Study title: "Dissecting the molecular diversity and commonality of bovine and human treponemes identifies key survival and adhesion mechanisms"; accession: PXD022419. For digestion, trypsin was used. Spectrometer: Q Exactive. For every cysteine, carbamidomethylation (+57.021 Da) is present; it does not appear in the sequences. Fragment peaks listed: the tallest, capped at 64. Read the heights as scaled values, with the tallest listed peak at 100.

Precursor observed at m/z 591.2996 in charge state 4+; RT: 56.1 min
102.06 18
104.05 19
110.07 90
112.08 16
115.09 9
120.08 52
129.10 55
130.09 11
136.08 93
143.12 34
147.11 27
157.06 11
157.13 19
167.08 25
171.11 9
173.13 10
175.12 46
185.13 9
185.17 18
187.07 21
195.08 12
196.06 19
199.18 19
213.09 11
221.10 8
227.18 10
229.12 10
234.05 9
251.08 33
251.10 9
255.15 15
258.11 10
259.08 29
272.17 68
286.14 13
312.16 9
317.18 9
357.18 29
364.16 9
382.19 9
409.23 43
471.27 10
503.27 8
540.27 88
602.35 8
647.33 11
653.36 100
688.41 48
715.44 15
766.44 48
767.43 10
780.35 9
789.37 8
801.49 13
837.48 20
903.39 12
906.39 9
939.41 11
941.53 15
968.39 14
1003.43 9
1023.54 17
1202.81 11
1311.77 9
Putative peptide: EM(ox)TQLHDNIAGLDAAILMHPR (90%)
Formula: C100H164N30O32S2 | Bonds covered: 8 of 20 | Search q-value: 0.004 | Protein: Glycine--tRNA ligase (glyQS, A0A0B7GZ58) | Residues: 57-77 | Residues the ladder does not order: E1-L12, D13-A14
Explained peaks:
102.06 → a1
104.05 → immonium M
110.07 → immonium H
143.12 → int. GL-CO
157.13 → int. IA-CO
171.11 → int. GL
175.12 → y1
185.13 → int. IA
187.07 → int. DA
199.18 → int. IL-CO
213.09 → b2-CH4SO
227.18 → int. IL
229.12 → int. LD
255.15 → y2-NH3
258.11 → int. DAA
259.08 → b2-H2O
272.17 → y2
286.14 → int. GLD
357.18 → int. AGLD
382.19 → int. LMH
409.23 → y3
503.27 → y9-H2O^2+
540.27 → y4
653.36 → y5
766.44 → y6
837.48 → y7
968.39 → b8-NH3
1023.54 → y9